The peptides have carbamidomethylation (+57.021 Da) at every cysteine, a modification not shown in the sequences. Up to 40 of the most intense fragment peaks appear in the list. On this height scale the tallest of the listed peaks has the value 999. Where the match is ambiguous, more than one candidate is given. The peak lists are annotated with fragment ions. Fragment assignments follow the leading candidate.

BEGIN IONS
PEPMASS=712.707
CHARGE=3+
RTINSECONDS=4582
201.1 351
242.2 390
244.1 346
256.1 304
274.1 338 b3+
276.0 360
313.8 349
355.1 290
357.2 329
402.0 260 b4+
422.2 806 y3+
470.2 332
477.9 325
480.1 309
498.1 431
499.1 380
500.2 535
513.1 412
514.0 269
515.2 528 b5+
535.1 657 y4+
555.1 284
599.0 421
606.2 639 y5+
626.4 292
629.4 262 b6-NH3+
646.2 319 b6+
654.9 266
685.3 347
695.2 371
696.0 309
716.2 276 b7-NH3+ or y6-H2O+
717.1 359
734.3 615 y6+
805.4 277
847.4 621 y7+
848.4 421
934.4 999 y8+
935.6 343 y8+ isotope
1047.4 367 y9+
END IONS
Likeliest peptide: SADQLMSDIQLSLQALFQK
Certainty: near certain
Molecular formula: C93H154N24O31S
Calculated monoisotopic mass: 2135.0933 Da
Share of listed intensity explained: 44%
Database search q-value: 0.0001
Protein: HTH-type transcriptional repressor MdtR (mdtR, O32181)
Residues: 3-21
Measured neutral mass: 2135.099 Da
Order not fixed by the main ion series: S1-D3, S7-Q10, F17-K19

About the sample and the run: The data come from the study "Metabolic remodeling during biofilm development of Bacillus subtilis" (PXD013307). Derived from Bacillus subtilis subsp. subtilis NCIB 3610 = ATCC 6051 = DSM 10. The sample: strain: NCIB 3610; material: pellicle biofilm cells; time: 32 h. Proteolysis: trypsin. Fragmented using HCD. Fragment m/z values are accurate only to about 0.5.